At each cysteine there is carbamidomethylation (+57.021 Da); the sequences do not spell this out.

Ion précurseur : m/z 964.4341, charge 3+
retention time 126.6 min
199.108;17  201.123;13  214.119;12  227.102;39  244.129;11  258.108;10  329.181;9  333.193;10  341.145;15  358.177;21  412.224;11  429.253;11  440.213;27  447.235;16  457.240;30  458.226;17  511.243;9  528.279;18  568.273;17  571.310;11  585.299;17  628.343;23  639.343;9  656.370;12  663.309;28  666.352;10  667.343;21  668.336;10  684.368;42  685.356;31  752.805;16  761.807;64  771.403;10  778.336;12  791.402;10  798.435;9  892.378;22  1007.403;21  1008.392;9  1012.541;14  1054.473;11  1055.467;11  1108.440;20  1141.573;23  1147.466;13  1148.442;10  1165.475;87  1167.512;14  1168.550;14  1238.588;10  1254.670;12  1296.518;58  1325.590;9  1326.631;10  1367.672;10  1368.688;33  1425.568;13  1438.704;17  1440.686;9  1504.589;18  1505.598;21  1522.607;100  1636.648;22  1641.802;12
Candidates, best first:
1) SGVNVAGVSLQELNPEMGTDNDSENWK via the M+1 peak, 70%
2) SGVNVAGVSLQELN(+0.98)PEMGTDNDSENWK, 20%
Protein match: L-lactate dehydrogenase B chain (LDHB, P07195); Protein positions: 203-229
Matched peaks, assuming the first: 199.108: int(PE-CO) | 201.123: int(SL) | 214.119: int(VN) | 227.102: int(PE) | 244.129: b3 | 258.108: int(QE) | 329.181: int(SLQ) | 333.193: y2 | 341.145: b4-NH3 | 358.177: b4 | 440.213: b5-NH3 | 447.235: y3 | 457.240: b5 | 458.226: int(SLQE) | 528.279: b6 | 568.273: b7-NH3 | 585.299: b7 | 656.370: a8 | 663.309: y5 | 666.352: b8-H2O | 667.343: b8-NH3 | 684.368: b8 | 752.805: y13-H2O^2 | 761.807: y13^2 | 771.403: b9 | 778.336: y6 | 892.378: y7 | 1007.403: y8 | 1012.541: b11 | 1108.440: y9 | 1141.573: b12 | 1147.466: y10-H2O | 1148.442: y10-NH3 | 1165.475: y10 | 1254.670: b13 | 1296.518: y11 | 1425.568: y12 | 1504.589: y13-H2O | 1505.598: y13-NH3 | 1522.607: y13 | 1636.648: y14

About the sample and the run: The material is from Homo sapiens. The sample: run type: fraction series; material: cell lysate tryptic digest; method: 2D SCX-RP UHPLC-MS/MS, long gradients; fraction: SCX 10 mM salt step. Peptides were fragmented with HCD.